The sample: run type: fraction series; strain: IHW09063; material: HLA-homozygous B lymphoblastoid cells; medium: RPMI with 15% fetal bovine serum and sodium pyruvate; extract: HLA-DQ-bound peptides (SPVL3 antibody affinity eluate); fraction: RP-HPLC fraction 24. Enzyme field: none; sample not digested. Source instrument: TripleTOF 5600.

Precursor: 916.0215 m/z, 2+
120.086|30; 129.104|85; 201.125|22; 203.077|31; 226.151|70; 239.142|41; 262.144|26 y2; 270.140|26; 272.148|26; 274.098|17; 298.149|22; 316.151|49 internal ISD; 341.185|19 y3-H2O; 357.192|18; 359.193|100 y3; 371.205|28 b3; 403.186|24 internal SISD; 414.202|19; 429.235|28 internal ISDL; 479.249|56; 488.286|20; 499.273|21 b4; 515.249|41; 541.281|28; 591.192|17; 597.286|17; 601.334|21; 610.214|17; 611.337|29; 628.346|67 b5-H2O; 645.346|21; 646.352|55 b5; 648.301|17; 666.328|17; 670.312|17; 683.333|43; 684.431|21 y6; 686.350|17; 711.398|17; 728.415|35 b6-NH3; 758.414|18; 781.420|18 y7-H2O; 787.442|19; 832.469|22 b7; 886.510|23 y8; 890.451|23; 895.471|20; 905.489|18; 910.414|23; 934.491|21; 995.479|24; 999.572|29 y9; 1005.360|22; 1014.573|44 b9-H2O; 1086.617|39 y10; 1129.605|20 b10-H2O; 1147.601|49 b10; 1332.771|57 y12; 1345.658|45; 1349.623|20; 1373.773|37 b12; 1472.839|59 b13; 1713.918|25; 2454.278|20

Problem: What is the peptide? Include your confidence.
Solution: IEQKFVSISDLLVPKD (0.99)

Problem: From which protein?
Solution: Rab GDP dissociation inhibitor beta (GDI2, P50395), residues 376 to 391.

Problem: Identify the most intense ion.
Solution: The m/z 359.193 peak is y3, meaning the last 3 residues (PKD), charge 1+.

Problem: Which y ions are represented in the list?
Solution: y2, y3, y6, y8, y9, y10 and y12.

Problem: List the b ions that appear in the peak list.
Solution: b3, b4, b5, b7, b10, b12 and b13.